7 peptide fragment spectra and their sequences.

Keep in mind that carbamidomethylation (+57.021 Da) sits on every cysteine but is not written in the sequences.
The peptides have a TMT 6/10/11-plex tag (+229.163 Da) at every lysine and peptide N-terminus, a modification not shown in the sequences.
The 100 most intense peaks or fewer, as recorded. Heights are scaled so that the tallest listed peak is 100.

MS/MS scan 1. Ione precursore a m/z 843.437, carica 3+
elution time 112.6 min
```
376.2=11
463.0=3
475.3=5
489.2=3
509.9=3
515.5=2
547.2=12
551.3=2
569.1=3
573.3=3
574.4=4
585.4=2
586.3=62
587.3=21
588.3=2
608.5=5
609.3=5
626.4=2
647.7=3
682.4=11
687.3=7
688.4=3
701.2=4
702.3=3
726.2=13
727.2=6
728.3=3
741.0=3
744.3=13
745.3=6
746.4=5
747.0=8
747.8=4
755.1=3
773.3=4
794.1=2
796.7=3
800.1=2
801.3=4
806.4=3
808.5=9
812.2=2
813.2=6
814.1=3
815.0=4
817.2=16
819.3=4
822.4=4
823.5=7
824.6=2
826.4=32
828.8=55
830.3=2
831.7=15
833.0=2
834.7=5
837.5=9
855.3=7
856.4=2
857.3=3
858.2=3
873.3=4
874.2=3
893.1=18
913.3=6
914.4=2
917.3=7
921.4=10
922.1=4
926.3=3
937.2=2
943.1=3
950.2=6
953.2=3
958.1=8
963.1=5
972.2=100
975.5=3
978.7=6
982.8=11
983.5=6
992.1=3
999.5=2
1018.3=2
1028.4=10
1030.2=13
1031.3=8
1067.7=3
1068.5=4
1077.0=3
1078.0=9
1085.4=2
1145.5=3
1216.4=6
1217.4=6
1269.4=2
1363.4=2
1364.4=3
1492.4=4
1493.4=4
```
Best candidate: QEDVSEIWFEYEGTPLK
Confidence: secure, 99%
Marked peaks: y1 at 376.2, y2 at 489.2, y3 at 586.3, y3 M+1 at 587.3, b9++ at 682.4, y4 at 687.3, y4 M+1 at 688.4, b4 at 701.2, y5 at 744.3, y5 M+1 at 745.3, b10++ at 747.0, y11++ at 806.4, b11++ at 828.8, precursor-H2O+++ at 837.5, y6 at 873.3, b12++ at 893.1, b6 at 917.3, b13++ at 921.4, b14++ at 972.2, b8 at 1216.4

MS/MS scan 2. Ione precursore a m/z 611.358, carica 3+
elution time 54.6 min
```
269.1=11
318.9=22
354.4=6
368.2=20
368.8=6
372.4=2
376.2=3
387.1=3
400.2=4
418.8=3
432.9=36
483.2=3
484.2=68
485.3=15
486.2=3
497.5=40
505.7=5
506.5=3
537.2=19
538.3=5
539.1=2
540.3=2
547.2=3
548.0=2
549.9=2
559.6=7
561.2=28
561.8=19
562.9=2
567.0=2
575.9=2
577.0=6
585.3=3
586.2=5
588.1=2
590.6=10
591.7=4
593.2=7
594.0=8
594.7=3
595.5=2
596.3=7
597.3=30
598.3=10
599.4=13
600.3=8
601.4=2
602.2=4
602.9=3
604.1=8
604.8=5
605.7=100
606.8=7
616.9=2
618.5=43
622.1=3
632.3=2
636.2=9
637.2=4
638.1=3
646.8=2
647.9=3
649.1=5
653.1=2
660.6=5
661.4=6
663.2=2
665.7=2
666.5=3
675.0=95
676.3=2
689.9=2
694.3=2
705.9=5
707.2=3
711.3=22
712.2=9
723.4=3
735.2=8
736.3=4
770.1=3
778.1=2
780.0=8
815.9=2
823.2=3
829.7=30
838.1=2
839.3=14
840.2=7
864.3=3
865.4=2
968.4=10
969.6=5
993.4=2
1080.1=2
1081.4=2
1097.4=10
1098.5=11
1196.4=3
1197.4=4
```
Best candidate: GIHVVEEQNLPLVR
Confidence: secure, 99%
Marked peaks: b3++ at 269.1, b4++ at 318.9, b5++ at 368.2, y3 at 387.1, b2 at 400.2, b6++ at 432.9, y4 at 484.2, y4 M+1 at 485.3, b7++ at 497.5, b3 at 537.2, b3 M+1 at 538.3, b8++ at 561.2, y5 at 597.3, y5 M+1 at 598.3, b9++ at 618.5, b4 at 636.2, b4 M+1 at 637.2, b10++ at 675.0, y6 at 711.3, y6 M+1 at 712.2, b11++ at 723.4, b5 at 735.2, b5 M+1 at 736.3, b12++ at 780.0, b13++ at 829.7, y7 at 839.3, y7 M+1 at 840.2, y8 at 968.4, y8 M+1 at 969.6, b7 at 993.4, y9 at 1097.4, y10 at 1196.4

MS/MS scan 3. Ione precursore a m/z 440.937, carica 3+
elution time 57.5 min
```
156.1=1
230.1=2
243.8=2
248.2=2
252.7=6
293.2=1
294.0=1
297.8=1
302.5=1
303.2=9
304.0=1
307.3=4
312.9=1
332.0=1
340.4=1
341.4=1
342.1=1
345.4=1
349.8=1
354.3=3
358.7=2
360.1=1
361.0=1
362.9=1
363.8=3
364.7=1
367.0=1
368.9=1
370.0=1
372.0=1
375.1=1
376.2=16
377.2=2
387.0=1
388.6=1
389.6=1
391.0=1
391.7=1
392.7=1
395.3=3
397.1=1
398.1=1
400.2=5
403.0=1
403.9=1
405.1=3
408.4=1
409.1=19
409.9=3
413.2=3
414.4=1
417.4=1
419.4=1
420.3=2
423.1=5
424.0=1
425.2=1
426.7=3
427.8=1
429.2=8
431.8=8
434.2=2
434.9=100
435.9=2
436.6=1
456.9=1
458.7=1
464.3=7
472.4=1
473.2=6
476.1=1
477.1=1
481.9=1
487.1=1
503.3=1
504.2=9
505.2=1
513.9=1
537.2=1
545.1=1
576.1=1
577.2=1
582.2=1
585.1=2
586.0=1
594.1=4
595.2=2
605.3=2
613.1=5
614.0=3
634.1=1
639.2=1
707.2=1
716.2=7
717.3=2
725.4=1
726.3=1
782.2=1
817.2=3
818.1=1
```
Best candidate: LLEMTQK
Confidence: probable, 85%
Marked peaks: y2++ at 252.7, y3++ at 303.2, b4++ at 358.7, y1 at 376.2, y1 M+1 at 377.2, b5++ at 409.1, precursor-H2O+++ at 434.9, b6++ at 473.2, y2 at 504.2, y2 M+1 at 505.2, b3 at 585.1, b3 M+1 at 586.0, y3 at 605.3, b4 at 716.2, b4 M+1 at 717.3, b5 at 817.2, b5 M+1 at 818.1

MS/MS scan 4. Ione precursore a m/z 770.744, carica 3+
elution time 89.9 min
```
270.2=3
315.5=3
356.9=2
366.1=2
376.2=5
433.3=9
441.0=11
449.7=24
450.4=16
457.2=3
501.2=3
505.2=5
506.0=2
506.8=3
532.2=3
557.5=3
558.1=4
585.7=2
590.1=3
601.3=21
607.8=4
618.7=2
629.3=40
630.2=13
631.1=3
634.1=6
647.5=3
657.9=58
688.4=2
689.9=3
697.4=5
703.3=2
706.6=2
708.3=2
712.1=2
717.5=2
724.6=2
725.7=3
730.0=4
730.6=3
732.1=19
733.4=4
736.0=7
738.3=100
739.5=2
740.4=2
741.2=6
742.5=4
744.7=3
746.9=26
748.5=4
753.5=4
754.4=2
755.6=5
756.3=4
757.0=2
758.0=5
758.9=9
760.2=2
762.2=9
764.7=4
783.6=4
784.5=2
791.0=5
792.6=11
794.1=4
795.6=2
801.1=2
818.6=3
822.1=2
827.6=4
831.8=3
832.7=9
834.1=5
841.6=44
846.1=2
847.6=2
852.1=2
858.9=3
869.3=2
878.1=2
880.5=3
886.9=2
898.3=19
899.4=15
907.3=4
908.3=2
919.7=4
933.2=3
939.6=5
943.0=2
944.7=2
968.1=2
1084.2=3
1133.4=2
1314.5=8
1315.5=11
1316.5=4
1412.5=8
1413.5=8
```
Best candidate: MDSAVQAS[Phospho]LSLPATPVGK
Confidence: probable, 85%
Lower-ranked matches: MDSAVQASLS[Phospho]LPATPVGK [outside chance, 15%]
The doubt is over which residue is modified.
Marked peaks (best match): y1 at 376.2, y2 at 433.3, y7++ at 449.7, y3 at 532.2, b10-H3PO4++ at 601.3, y4 at 629.3, y4 M+1 at 630.2, b4 at 634.1, b11-H3PO4++ at 657.9, y11++ at 689.9, b5 at 733.4, precursor-H3PO4+++ at 738.3, y13-H3PO4++ at 740.4, b14-H3PO4++ at 792.6, b14-H2O++ or b14-NH3++ at 832.7, b14++ at 841.6, y7 at 898.3, b11-H3PO4 at 1314.5, b11 at 1412.5, b11 M+1 at 1413.5

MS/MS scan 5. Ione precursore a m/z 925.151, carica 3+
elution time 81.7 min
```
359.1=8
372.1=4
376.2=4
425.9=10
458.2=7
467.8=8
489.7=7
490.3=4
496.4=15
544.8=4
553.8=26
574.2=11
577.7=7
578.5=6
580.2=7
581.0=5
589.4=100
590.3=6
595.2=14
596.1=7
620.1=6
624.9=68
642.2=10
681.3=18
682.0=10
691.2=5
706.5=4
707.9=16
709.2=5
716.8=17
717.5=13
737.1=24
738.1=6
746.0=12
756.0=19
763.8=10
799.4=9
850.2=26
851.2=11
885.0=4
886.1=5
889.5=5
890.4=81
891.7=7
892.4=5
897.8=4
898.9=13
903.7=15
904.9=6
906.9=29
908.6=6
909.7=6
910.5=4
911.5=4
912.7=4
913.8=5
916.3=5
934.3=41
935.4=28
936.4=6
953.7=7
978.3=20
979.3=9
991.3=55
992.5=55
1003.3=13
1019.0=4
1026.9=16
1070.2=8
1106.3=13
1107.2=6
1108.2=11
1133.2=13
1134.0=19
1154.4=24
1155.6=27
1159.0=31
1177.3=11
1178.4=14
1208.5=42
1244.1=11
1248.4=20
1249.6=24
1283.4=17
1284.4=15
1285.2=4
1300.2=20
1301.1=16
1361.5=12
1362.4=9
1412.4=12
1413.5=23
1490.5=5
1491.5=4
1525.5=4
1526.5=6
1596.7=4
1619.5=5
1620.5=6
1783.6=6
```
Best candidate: NTEYLQQAALEEYGPELHVALR
Confidence: secure, 99%
Marked peaks: y3 at 359.1, y4 at 458.2, b3 at 574.2, y10++ at 577.7, b8++ at 589.4, y5 at 595.2, y5 M+1 at 596.1, b9++ at 624.9, y11++ at 642.2, b10++ at 681.3, y6-NH3 at 691.2, a4 at 709.2, b4 at 737.1, b4 M+1 at 738.1, b11++ at 746.0, b5 at 850.2, b5 M+1 at 851.2, y8-H2O at 916.3, y8 at 934.3, y8 M+1 at 935.4, b6 at 978.3, b6 M+1 at 979.3, y9 at 991.3, y18++ at 1019.0, b7 at 1106.3, b7 M+1 at 1107.2, y10 at 1154.4, b18++ at 1159.0, b8 at 1177.3, b19++ at 1208.5, b9 at 1248.4, y11 at 1283.4, y11 M+1 at 1284.4, b21++ at 1300.2, b10 at 1361.5, b10 M+1 at 1362.4, y12 at 1412.4, b11 at 1490.5, b11 M+1 at 1491.5, y13 at 1525.5, y14 at 1596.7, b12 at 1619.5, b12 M+1 at 1620.5

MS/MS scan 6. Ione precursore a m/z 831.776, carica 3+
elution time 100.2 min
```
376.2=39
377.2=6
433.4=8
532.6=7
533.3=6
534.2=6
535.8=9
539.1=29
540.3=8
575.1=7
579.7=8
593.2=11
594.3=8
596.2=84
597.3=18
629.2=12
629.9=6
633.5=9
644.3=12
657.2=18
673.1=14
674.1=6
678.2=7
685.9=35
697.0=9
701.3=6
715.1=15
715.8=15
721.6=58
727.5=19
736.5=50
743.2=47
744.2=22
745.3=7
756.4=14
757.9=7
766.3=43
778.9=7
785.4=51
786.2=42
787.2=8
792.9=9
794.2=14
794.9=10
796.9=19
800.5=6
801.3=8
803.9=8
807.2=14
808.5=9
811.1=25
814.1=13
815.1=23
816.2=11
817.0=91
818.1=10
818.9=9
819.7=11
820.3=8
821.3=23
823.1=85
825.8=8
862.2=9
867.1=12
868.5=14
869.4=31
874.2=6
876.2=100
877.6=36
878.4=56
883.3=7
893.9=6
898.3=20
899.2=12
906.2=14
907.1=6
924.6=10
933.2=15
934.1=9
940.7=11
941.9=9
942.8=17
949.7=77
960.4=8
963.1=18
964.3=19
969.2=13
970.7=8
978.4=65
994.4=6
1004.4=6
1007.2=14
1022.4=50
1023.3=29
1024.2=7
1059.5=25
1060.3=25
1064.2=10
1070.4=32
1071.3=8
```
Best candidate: TLSLYSQPFYTGYFGYK
Confidence: secure, 99%
Marked peaks: y1 at 376.2, y1 M+1 at 377.2, y2 at 539.1, y3 at 596.2, y3 M+1 at 597.3, b4 at 644.3, b10++ at 715.1, y10++ at 736.5, y4 at 743.2, y4 M+1 at 744.2, b11++ at 766.3, b12-H2O++ at 785.4, b12++ at 794.2, y11++ at 800.5, b5 at 807.2, precursor-H2O+++ at 825.8, y5 at 906.2, y5 M+1 at 907.1, b14++ at 949.7, b15++ at 978.4, b7-H2O at 1004.4, b7 at 1022.4, b7 M+1 at 1023.3, b16++ at 1059.5

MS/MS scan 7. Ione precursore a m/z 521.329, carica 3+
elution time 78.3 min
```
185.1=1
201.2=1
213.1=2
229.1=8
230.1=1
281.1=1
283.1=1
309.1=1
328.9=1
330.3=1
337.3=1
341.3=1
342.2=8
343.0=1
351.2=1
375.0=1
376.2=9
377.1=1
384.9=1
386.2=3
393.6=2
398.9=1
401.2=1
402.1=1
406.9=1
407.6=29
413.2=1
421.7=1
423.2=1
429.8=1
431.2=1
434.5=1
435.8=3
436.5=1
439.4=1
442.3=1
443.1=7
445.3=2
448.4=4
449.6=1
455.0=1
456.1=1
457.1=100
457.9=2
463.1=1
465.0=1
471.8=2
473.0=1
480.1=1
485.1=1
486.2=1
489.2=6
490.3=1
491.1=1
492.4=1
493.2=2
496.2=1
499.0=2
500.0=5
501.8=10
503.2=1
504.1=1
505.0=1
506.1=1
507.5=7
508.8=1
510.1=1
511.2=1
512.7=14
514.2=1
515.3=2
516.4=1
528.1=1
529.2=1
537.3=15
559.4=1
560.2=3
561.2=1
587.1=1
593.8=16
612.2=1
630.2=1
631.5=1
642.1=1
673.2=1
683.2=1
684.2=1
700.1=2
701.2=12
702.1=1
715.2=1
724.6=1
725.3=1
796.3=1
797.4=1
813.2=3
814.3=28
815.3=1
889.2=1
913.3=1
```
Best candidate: VVTCSLLALK
Confidence: probable, 90%
Marked peaks: y1 at 376.2, y1 M+1 at 377.1, y5++ at 393.6, b6++ at 445.3, y2 at 489.2, y2 M+1 at 490.3, b7++ at 501.8, precursor-H2O+++ at 515.3, b8++ at 537.3, y3 at 560.2, y3 M+1 at 561.2, b9++ at 593.8

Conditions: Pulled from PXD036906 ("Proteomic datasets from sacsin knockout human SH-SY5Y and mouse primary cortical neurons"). Origin (species): Mus musculus. The protease here was trypsin. The fragments were produced by CID. Fragment tolerance: 0.5 m/z.